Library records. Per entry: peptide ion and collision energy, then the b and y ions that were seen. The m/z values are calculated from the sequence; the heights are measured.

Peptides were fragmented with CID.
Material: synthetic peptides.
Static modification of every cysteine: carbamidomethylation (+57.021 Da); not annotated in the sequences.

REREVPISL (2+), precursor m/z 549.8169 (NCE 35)
219.13 454 y2
286.15 999 b2
335.69 272 b5 2+
384.21 545 b6 2+
429.27 636 y4
440.75 999 b7 2+
442.25 818 b3
484.27 726 b8 2+
528.34 726 y5
571.29 182 b4
670.36 363 b5
813.48 454 y7
942.53 91 y8

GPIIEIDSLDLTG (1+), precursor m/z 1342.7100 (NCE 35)
405.20 10 y4
510.29 30 b5
518.28 10 y5
605.31 30 y6
623.38 140 b6
720.34 50 y7
738.40 180 b7
825.44 130 b8
833.43 50 y8
938.52 430 b9
962.47 20 y9
1053.55 659 b10
1075.55 20 y10
1166.63 949 b11
1267.68 999 b12
1285.69 30 y12

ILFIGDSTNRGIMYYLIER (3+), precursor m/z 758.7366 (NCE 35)
227.18 30 b2
304.16 20 y2
374.24 80 b3
417.25 40 y3
487.33 40 b4
494.25 20 y7 2+
530.33 50 y4
544.35 20 b5
559.30 10 b10 2+
587.81 70 b11 2+
644.36 130 b12 2+
659.38 10 b6
693.39 90 y5
709.88 70 b13 2+
714.38 30 y11 2+
746.41 10 b7
791.41 50 b14 2+
808.42 80 y13 2+
856.46 90 y6
865.93 60 y14 2+
872.94 60 b15 2+
894.44 739 y15 2+
929.48 60 b16 2+
950.98 360 y16 2+
986.02 20 b17 2+
987.50 180 y7
1024.52 999 y17 2+
1050.55 20 b18 2+
1081.06 50 y18 2+
1174.62 20 b11
1287.71 20 b12

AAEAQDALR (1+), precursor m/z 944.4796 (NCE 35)
343.16 30 b4
359.24 450 y3
471.22 50 b5
474.27 60 y4
586.25 50 b6
657.28 70 b7
673.36 999 y6
770.37 90 b8
802.41 90 y7
873.44 30 y8

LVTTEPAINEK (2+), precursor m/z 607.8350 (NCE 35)
213.16 130 b2
276.16 20 y2
314.21 90 b3
390.20 130 y3
400.71 20 y7 2+
415.26 30 b4
451.23 40 y8 2+
501.76 390 y9 2+
503.28 40 y4
544.30 430 b5
551.29 60 y10 2+
574.32 30 y5
641.35 10 b6
671.37 999 y6
712.39 20 b7
800.41 160 y7
825.47 90 b8
901.46 170 y8
939.51 70 b9
1002.51 659 y9
1068.56 30 b10

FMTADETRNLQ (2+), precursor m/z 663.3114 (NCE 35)
260.16 69 y2
279.12 138 b2
374.20 69 y3
380.16 103 b3
451.20 69 b4
524.26 241 y9 2+
530.30 207 y4
533.73 103 b9 2+
566.23 103 b5
589.78 172 y10 2+
590.28 551 b10 2+
631.35 344 y5
695.27 69 b6
760.39 241 y6
796.32 69 b7
875.42 379 y7
946.46 276 y8
952.42 172 b8
1047.51 517 y9
1066.46 172 b9
1178.55 276 y10
1179.55 999 b10

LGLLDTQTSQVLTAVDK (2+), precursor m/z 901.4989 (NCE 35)
262.14 60 y2
284.20 70 b3
361.21 140 y3
397.28 70 b4
432.25 290 y4
480.77 20 y9 2+
512.31 170 b5
533.29 490 y5
595.32 130 y11 2+
613.36 100 b6
646.38 589 y6
703.36 40 y13 2+
741.41 210 b7
745.45 370 y7
759.90 150 y14 2+
816.45 150 y15 2+
842.46 160 b8
844.96 40 y16 2+
873.50 340 y8
929.49 60 b9
960.54 729 y9
1057.55 150 b10
1061.58 999 y10
1156.62 340 b11
1189.64 579 y11
1269.70 320 b12
1290.69 769 y12
1370.75 220 b13
1405.72 909 y13
1441.79 170 b14
1518.80 60 y14
1540.86 240 b15
1655.89 90 b16

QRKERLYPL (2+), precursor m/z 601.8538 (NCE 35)
229.15 679 y2
285.17 200 b2
349.71 160 b5 2+
392.22 200 y3
395.73 80 y6 2+
406.25 120 b6 2+
413.26 120 b3
459.77 80 y7 2+
487.78 999 b7 2+
505.30 240 y4
536.31 919 b8 2+
537.82 480 y8 2+
542.30 360 b4
661.40 440 y5
698.41 80 b5
790.45 80 y6
918.54 519 y7